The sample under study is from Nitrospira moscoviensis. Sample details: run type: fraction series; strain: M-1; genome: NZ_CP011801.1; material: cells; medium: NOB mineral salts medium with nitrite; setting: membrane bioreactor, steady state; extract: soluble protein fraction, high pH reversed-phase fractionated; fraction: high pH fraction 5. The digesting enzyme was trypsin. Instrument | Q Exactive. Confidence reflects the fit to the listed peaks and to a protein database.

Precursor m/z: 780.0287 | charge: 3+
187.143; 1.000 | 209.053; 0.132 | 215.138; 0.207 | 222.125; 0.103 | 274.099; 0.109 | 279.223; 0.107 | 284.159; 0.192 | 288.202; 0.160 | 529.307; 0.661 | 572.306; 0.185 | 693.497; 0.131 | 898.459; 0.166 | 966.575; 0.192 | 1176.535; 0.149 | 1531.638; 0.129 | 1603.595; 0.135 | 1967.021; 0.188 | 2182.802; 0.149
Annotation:
- y5, 529.307
- b2 +TL, 215.138
- y9-CH4SO, 966.575
- b3-H2O, 284.159
- a2, 187.143
Candidate: TLSADYTDSC[Carbamidomethyl]GHLM[Oxidation]QIPIGSR (toss-up, 60%); or something unlisted (toss-up, 40%)
Observed mass: 2337.064 Da